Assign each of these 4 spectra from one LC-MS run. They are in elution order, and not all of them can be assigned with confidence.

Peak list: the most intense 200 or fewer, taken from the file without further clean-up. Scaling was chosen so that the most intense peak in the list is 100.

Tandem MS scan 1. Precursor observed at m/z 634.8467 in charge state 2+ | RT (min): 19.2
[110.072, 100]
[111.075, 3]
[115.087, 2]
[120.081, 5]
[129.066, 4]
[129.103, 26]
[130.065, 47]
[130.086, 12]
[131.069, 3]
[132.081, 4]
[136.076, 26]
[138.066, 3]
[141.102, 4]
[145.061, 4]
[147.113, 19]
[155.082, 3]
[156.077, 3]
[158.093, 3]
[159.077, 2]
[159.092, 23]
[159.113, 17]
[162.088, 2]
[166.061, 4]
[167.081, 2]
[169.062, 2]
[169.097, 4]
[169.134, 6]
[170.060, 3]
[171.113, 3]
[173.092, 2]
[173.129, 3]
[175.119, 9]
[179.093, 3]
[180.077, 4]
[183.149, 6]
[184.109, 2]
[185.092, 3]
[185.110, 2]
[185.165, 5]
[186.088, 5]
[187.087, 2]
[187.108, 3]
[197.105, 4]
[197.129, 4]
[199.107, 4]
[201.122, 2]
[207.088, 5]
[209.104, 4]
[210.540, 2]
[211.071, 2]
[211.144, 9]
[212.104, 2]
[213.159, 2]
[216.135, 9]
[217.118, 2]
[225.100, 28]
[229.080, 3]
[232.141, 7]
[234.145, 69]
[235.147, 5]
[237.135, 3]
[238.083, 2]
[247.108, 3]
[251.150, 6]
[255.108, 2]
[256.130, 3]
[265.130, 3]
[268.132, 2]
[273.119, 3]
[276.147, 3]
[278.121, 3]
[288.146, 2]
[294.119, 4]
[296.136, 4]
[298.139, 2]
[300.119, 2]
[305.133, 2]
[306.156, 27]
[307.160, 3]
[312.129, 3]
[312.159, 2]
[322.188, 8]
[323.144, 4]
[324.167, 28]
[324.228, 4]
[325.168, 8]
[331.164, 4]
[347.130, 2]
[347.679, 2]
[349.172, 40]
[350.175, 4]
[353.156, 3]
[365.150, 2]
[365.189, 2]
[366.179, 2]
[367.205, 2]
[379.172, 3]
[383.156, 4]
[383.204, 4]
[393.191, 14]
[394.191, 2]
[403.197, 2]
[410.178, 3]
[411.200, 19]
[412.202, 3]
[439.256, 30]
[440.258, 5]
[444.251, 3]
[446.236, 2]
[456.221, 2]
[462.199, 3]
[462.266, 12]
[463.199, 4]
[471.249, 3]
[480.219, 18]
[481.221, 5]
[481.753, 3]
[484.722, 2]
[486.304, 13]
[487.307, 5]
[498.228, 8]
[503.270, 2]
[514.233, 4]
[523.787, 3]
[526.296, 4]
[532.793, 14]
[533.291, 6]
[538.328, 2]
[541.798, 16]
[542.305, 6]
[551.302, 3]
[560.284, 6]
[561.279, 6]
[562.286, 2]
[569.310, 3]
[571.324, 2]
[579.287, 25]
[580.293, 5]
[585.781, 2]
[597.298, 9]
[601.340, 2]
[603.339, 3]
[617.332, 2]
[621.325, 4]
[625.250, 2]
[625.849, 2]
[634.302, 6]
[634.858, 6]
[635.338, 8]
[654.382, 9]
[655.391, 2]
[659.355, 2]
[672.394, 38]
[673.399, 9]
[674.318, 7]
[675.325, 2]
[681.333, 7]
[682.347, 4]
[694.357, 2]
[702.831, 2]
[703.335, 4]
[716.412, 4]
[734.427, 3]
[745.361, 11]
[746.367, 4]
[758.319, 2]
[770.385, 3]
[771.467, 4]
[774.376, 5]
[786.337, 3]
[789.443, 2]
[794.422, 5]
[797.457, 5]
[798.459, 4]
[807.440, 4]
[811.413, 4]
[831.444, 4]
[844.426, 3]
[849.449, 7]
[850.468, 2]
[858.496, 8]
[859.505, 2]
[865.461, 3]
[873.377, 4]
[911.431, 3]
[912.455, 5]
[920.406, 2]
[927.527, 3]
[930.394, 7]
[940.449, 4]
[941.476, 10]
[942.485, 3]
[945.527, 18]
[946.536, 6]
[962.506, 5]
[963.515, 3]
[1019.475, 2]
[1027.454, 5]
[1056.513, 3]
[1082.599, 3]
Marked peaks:
147.113	y1 +K
234.145	y2 +S
349.172	y3 +N(deam)
672.394	y6 +PLL
771.467	y7 +V
858.496	y8 +S
945.527	y9 +S
1082.599	y10 +H
541.798	y10++
187.108	b2 +SV
324.167	b3 +H
411.200	b4 +S
498.228	b5 +S
597.298	b6 +V
694.357	b7 +P
347.679	b7++
807.440	b8 +L
129.103	y1-H2O
130.086	y1-NH3
216.135	y2-H2O
217.118	y2-NH3
331.164	y3-H2O
444.251	y4-H2O
654.382	y6-H2O
927.527	y9-H2O
532.793	y10-H2O++
169.097	b2-H2O
306.156	b3-H2O
393.191	b4-H2O
480.219	b5-H2O
579.287	b6-H2O
159.113	a2
383.204	a4
625.849	precursor-H2O++
169.134	int. VP-CO
183.149	int. PL-CO
197.105	int. HS-CO
197.129	int. VP
207.088	int. HS-H2O
211.144	int. PL
225.100	int. HS
237.135	int. VH
294.119	int. HSS-H2O
312.129	int. HSS
324.228	int. PLL
439.256	int. PLLN(deam)
110.072	imm H
111.075	imm H 13C
235.147	y2 13C
307.160	b3-H2O 13C
325.168	b3 13C
350.175	y3 13C
394.191	b4-H2O 13C
412.202	b4 13C
440.258	int. PLLN(deam) 13C
481.221	b5-H2O 13C
533.291	y10-H2O++ 13C
542.305	y10++ 13C
580.293	b6-H2O 13C
655.391	y6-H2O 13C
673.399	y6 13C
859.505	y8 13C
946.536	y9 13C
Proposed peptide: SVHSSVPLLN(deam)SK
Confidence: 99%
Chemical formula: C55H93N15O19
Error: +1.3 ppm
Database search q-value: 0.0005
Taxon: Homo sapiens

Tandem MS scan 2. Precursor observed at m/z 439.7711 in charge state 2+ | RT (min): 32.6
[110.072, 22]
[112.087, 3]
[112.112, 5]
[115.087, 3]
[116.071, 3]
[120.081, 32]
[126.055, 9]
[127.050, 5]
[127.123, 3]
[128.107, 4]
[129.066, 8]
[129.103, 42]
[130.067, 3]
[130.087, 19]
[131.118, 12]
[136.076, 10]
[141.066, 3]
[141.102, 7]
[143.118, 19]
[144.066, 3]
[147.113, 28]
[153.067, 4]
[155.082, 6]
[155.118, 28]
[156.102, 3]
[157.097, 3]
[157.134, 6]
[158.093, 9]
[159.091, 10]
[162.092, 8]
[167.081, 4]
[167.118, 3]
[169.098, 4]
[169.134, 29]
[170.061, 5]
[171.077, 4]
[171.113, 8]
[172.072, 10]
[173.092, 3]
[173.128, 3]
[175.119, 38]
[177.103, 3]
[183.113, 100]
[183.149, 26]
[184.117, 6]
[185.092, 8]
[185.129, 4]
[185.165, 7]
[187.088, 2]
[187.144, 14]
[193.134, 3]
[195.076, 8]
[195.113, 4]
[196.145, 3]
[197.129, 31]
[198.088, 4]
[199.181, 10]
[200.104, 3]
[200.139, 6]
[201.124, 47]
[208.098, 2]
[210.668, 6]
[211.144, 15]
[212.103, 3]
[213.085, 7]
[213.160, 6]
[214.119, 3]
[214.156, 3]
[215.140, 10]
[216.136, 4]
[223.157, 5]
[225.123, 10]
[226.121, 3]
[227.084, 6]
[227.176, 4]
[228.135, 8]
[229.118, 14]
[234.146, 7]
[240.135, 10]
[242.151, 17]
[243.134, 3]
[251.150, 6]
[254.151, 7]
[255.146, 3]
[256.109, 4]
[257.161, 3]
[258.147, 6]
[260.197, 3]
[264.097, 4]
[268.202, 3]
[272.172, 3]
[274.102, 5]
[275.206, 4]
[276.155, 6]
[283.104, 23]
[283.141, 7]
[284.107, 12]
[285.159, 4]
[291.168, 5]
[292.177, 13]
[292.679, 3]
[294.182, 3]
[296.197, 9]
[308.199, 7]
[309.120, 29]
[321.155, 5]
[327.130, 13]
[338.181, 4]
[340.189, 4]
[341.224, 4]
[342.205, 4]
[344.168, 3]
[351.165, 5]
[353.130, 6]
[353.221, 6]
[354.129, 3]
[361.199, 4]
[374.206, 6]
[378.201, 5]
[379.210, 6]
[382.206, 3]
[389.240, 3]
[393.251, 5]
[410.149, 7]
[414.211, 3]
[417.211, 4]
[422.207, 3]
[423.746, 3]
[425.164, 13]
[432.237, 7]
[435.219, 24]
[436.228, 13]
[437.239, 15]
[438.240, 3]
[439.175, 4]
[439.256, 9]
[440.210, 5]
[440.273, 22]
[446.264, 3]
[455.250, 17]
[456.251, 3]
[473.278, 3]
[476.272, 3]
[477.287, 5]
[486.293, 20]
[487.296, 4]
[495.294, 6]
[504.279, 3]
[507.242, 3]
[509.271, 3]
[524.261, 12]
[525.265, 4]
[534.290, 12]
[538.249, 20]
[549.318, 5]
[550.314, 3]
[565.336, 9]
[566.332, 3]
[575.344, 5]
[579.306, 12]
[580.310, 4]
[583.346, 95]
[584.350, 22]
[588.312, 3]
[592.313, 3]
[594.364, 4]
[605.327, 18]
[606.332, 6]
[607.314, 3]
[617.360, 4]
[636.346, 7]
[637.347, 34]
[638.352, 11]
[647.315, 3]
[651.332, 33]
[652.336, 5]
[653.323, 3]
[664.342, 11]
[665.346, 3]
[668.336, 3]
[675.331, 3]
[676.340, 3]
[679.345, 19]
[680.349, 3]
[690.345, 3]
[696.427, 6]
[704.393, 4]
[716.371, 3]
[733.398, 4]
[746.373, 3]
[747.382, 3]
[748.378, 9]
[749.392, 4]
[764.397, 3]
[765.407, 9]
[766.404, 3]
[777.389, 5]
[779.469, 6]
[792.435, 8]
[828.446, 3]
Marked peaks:
147.113	y1 +K
276.155	y2 +E
389.240	y3 +L
486.293	y4 +P
583.346	y5 +P
292.177	y5++
696.427	y6 +L
183.113	b2 +(+26)-VG
296.197	b3 +L
393.251	b4 +P
129.103	y1-H2O
130.087	y1-NH3
258.147	y2-H2O
565.336	y5-H2O
155.118	a2
268.202	a3
308.199	int. LPP
340.189	int. PLE
437.239	int. PPLE
184.117	b2 13C
292.679	y5++ 13C
438.240	int. PPLE 13C
487.296	y4 13C
584.350	y5 13C
Proposed peptide: (+26)-VGLPPLEK
Confidence: 70%
Could also be: another sequence or form, 30%

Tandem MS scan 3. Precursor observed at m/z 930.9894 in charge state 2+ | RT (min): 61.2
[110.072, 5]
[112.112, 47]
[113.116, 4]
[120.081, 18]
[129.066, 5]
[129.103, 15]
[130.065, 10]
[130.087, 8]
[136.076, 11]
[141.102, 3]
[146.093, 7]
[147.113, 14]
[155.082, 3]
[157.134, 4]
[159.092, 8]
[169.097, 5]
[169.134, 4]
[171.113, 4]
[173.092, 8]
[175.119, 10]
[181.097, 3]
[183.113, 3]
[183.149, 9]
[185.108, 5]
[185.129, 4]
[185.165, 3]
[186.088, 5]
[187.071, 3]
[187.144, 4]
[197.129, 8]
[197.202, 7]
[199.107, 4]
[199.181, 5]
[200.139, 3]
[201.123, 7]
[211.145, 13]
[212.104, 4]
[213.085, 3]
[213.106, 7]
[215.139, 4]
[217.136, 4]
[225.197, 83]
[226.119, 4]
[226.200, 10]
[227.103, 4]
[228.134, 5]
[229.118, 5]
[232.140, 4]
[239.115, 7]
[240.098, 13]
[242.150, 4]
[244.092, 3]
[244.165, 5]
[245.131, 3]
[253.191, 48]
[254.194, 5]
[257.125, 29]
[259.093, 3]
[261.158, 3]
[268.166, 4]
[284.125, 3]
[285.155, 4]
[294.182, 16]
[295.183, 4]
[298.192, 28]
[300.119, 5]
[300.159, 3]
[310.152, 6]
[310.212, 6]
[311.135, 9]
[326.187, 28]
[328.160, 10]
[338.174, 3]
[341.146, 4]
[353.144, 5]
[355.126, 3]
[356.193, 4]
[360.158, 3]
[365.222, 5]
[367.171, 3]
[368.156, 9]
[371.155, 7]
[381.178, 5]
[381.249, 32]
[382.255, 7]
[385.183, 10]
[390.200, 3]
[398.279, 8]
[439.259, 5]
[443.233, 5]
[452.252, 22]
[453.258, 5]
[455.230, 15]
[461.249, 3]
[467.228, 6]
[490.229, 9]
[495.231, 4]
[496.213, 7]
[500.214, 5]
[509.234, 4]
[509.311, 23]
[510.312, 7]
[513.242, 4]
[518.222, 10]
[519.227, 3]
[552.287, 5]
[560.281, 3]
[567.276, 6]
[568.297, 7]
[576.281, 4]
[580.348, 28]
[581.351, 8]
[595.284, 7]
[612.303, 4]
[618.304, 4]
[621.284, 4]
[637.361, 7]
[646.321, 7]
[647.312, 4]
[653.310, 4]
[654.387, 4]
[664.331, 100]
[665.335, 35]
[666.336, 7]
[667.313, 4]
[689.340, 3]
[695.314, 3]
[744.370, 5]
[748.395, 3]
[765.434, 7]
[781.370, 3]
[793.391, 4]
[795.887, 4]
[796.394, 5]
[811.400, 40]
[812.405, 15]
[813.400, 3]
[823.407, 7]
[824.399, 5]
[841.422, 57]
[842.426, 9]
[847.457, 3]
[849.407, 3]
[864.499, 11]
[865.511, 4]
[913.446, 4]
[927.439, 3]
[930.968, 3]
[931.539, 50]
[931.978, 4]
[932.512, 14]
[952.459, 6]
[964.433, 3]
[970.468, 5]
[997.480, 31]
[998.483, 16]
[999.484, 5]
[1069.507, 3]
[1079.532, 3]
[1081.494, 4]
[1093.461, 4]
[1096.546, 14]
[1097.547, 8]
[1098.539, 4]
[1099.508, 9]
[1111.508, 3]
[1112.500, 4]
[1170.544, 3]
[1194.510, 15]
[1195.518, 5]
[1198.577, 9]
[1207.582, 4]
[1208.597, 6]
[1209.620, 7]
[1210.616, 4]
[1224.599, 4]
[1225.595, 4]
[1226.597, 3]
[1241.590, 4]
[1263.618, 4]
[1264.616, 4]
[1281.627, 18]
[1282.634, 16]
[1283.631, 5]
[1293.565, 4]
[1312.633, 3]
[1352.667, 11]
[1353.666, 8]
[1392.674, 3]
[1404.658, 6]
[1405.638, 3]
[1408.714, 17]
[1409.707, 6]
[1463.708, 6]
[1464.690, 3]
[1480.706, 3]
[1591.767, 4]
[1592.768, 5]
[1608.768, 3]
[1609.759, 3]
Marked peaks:
147.113	y1 +K
294.182	y2 +F
365.222	y3 +A
452.252	y4 +S
567.276	y5 +D
664.331	y6 +P
811.400	y7 +F
997.480	y8 +W
1096.546	y9 +V
1224.599	y10 +Q
1281.627	y11 +G
1352.667	y12 +A
1480.706	y13 +Q
1608.768	y14 +Q
253.191	b2 +(+26)-II
381.249	b3 +Q
509.311	b4 +Q
580.348	b5 +A
637.361	b6 +G
765.434	b7 +Q
864.499	b8 +V
129.103	y1-H2O
130.087	y1-NH3
646.321	y6-H2O
647.312	y6-NH3
793.391	y7-H2O
1079.532	y9-NH3
1207.582	y10-NH3
1263.618	y11-H2O
1264.616	y11-NH3
1463.708	y13-NH3
1591.767	y14-NH3
795.887	y14-H2O++
748.395	b7-NH3
847.457	b8-NH3
112.112	a1
225.197	a2
129.066	int. AG
186.088	int. GQ
200.139	int. QV-CO
213.085	int. PD
217.136	int. FP-CO
228.134	int. QV
242.150	int. IQ
245.131	int. FP
257.125	int. QQ
285.155	int. GQV
300.119	int. PDS
328.160	int. QQA
356.193	int. AGQV
360.158	int. FPD
371.155	int. PDSA
385.183	int. QQAG
518.222	int. PDSAF
120.081	imm F
159.092	imm W
113.116	a1 13C
226.200	a2 13C
254.194	b2 13C
295.183	y2 13C
382.255	b3 13C
453.258	y4 13C
510.312	b4 13C
519.227	int. PDSAF 13C
581.351	b5 13C
665.335	y6 13C
666.336	y6 13C2
796.394	y14-H2O++ 13C
812.405	y7 13C
998.483	y8 13C
999.484	y8 13C2
1097.547	y9 13C
1225.595	y10 13C
1226.597	y10 13C2
1282.634	y11 13C
1283.631	y11 13C2
1353.666	y12 13C
1592.768	y14-NH3 13C
1609.759	y14 13C
Proposed peptide: (+26)-IIQQAGQVWFPDSAFK
Confidence: 90%
Error: +3.9 ppm
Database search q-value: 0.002
Taxon: Homo sapiens

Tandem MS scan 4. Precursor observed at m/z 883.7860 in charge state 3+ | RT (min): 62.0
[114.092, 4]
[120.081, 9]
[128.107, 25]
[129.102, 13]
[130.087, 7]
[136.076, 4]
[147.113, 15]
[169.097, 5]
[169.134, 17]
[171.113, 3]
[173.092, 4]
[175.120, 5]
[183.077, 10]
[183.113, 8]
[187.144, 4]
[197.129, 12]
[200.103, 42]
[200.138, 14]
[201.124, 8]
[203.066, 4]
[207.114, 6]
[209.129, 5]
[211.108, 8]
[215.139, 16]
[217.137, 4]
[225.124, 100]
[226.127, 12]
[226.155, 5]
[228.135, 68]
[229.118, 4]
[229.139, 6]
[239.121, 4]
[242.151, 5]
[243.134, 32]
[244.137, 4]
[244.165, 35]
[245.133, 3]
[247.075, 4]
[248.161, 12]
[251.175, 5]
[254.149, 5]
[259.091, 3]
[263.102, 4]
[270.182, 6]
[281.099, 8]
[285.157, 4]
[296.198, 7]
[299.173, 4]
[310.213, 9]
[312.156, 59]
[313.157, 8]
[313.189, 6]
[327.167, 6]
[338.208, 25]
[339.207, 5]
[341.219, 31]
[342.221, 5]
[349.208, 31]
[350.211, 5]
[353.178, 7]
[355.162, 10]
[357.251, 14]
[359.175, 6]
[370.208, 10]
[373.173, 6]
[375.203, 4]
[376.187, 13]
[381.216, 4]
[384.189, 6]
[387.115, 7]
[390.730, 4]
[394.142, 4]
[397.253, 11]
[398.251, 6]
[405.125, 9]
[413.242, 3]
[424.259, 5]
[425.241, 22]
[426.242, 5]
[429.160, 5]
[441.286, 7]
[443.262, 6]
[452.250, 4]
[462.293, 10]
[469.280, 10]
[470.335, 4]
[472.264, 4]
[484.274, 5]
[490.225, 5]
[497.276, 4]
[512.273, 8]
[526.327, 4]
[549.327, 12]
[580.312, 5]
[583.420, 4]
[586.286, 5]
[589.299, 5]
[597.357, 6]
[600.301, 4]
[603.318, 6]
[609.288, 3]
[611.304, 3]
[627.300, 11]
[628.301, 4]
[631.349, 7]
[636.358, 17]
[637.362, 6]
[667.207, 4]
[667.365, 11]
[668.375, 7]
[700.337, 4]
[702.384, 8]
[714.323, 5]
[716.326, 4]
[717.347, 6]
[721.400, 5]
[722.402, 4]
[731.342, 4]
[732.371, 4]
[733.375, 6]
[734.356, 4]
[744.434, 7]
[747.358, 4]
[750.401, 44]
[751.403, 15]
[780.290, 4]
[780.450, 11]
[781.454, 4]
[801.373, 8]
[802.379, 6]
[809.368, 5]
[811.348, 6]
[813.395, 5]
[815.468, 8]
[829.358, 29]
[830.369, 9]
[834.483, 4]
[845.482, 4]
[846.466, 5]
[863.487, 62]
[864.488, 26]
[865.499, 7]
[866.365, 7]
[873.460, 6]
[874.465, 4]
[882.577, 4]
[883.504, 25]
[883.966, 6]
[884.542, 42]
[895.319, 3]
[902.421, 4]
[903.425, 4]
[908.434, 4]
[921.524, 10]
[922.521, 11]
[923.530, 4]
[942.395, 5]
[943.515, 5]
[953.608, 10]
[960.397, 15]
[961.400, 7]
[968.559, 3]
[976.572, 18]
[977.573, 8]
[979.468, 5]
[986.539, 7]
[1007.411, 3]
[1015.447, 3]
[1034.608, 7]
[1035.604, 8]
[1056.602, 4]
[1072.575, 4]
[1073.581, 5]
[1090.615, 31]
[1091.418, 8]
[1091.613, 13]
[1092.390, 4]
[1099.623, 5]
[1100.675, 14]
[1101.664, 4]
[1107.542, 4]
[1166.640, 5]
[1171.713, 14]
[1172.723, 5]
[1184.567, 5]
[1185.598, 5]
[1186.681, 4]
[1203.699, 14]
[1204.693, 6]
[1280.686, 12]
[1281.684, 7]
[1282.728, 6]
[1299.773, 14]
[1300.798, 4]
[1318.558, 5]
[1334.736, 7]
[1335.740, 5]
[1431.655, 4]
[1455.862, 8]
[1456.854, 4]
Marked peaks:
147.113	y1 +K
248.161	y2 +T
349.208	y3 +T
462.293	y4 +I
549.327	y5 +S
636.358	y6 +S
750.401	y7 +N
863.487	y8 +I
976.572	y9 +I
1090.615	y10 +N
1203.699	y11 +L
1334.736	y12 +M
243.134	b2 +(ac)-IS
667.365	b6
780.450	b7 +I
1184.567	b11
129.102	y1-H2O
130.087	y1-NH3
733.375	y7-NH3
845.482	y8-H2O
846.466	y8-NH3
1073.581	y10-NH3
1186.681	y11-NH3
225.124	b2-H2O
338.208	b3-H2O
128.107	a1
215.139	a2
310.213	int. IPV
312.156	int. PVD
341.219	int. LNI
359.175	int. MLN
405.125	int. SDSD
425.241	int. IPVD
512.273	int. PVDIS
627.300	int. PVDISD
226.127	b2-H2O 13C
244.137	b2 13C
313.157	int. PVD 13C
342.221	int. LNI 13C
350.211	y3 13C
426.242	int. IPVD 13C
628.301	int. PVDISD 13C
637.362	y6 13C
668.375	b6 13C
751.403	y7 13C
781.454	b7 13C
864.488	y8 13C
977.573	y9 13C
1091.613	y10 13C
1204.693	y11 13C
1335.740	y12 13C
Proposed peptide: (ac)-ISIPVDISDSDMMLNIINSSITTK
Confidence: 85%
Could also be: another sequence or form, 15%
Chemical formula: C113H193N27O41S2
Error: +2.8 ppm
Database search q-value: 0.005
Taxon: Homo sapiens

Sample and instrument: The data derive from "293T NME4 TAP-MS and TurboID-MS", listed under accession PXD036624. The sample analysed here came from Homo sapiens. The sample: strain: HEK293T; material: cells; treatment: bait: NME4. The sample was digested using trypsin. The fragmentation method was HCD, and the measurements were made on Q Exactive HF.